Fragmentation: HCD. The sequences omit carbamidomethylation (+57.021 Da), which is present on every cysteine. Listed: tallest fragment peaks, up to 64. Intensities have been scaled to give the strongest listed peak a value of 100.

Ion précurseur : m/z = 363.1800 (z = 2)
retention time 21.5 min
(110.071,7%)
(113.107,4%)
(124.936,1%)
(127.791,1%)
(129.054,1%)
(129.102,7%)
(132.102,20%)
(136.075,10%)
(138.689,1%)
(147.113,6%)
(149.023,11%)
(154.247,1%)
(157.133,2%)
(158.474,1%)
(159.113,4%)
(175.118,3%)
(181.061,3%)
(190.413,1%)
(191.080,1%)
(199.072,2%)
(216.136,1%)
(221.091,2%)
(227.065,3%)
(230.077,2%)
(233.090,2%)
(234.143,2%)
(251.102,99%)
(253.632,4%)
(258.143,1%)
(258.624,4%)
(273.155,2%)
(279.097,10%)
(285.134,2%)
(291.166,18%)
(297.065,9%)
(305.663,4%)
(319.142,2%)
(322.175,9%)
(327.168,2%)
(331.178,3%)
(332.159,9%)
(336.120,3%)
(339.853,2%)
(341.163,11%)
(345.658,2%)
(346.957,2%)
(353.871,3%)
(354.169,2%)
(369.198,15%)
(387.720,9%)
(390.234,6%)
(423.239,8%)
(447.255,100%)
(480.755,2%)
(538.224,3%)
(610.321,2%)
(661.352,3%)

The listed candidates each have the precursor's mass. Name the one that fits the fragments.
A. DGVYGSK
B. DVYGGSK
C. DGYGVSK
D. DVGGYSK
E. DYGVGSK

DYGVGSK, labeled E.

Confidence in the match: probable, 90%
Ion assignments: 447.255 is y(5), 251.102 is a(2), 291.166 is y(3), 136.075 is imm. Y, 279.097 is b(2), 129.102 is y(1)-H2O, 390.234 is y(4), 147.113 is y(1), 305.663 is y(6)++, 336.120 is b(3), 354.169 is parent-H2O++, 610.321 is y(6), 273.155 is y(3)-H2O, 221.091 is YG internal, 234.143 is y(2), 216.136 is y(2)-H2O